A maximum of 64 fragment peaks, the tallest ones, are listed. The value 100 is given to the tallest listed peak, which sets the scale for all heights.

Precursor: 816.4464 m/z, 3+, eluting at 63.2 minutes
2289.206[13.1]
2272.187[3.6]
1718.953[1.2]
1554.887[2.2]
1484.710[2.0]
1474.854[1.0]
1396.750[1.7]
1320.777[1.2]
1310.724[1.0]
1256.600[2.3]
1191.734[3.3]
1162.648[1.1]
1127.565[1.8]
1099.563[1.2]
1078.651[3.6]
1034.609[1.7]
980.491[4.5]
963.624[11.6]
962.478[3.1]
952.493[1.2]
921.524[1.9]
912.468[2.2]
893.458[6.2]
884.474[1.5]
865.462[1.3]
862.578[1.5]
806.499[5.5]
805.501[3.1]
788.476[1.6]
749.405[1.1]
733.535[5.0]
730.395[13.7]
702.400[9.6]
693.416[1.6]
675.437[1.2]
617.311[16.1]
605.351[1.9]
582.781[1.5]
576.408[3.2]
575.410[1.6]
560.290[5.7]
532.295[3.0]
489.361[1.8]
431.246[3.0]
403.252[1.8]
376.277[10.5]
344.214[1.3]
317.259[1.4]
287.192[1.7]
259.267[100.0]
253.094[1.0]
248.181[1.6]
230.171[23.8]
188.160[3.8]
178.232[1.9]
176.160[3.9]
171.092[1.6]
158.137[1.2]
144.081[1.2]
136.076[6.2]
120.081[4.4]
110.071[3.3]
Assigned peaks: 376.277 -> y1 +K(+229.16), 733.535 -> y2 +K(+229.16), 862.578 -> y3 +E, 963.624 -> y4 +T, 1078.651 -> y5 +D, 1191.734 -> y6 +L, 1320.777 -> y7 +E, 1554.887 -> y9 +SF, 287.192 -> b1 +(+229.16)-G, 344.214 -> b2 +G, 431.246 -> b3 +S, 560.290 -> b4 +E, 617.311 -> b5 +G, 730.395 -> b6 +I, 893.458 -> b7 +Y, 980.491 -> b8 +S, 1127.565 -> b9 +F, 1256.600 -> b10 +E, 1484.710 -> b12 +LD, 962.478 -> b8-H2O, 403.252 -> a3, 532.295 -> a4, 702.400 -> a6, 865.462 -> a7, 952.493 -> a8, 1099.563 -> a9, 120.081 -> imm(F), 136.076 -> imm(Y), 230.171 -> whole tag
Candidate peptides: {"(+229.16)-GGSEGIYSFELDTEK(+229.16)K(+229.16)": "near certain"}
Molecular formula: C101[13C]12H178N21[15N]3O35
Mass error: -1.1 ppm
Matched intensity: 47%
Backbone bonds with an ion: 15 of 15
Taxon: Bacillus subtilis
Observed mass: 2446.317 Da
Residues whose order the peaks leave open: none

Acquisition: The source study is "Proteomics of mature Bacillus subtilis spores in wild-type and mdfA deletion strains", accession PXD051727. The sample was sourced from Bacillus subtilis PY79. Digestion: trypsin. Instrument | Orbitrap Fusion.